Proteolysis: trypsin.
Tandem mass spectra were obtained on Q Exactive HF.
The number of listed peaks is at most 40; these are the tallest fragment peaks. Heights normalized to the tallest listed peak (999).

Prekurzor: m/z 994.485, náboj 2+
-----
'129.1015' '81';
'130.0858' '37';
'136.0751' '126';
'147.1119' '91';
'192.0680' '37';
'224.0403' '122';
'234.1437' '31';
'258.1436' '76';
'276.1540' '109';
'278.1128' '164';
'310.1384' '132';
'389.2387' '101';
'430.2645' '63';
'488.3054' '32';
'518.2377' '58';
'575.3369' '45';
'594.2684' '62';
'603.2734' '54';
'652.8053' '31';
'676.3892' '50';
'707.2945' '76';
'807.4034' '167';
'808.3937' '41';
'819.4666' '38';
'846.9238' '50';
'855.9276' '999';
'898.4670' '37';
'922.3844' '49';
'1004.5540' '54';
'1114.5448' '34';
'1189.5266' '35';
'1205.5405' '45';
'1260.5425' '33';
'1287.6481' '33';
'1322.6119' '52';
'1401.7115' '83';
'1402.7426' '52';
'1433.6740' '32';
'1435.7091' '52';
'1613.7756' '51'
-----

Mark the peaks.
ion	m/z
y_1	147.1119
y_2	276.1540
y_3	389.2387
y_4	488.3054
y_5	575.3369
y_6	676.3892
y_9	1004.5540
y_14	1401.7115
y_16	1613.7756
y_16²⁺	807.4034
y_17²⁺	855.9276
b_2	278.1128
y_1-H2O	129.1015
y_1-NH3	130.0858
y_2-H2O	258.1436
y_17-H2O²⁺	846.9238
PPN(+0.98) internal	310.1384
Y immonium	136.0751

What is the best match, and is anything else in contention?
{"YNPPN(+0.98)GGPADTNLTSVIEK": 0.98}

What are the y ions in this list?
y1, y2, y3, y4, y5, y6, y9, y14, y16 and y17.

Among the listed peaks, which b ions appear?
b2.

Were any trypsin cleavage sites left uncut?
No missed cleavages.

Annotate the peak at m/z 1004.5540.
At m/z 1004.5540 the ion is y_9, which denotes the last 9 residues (TNLTSVIEK), charge 1+.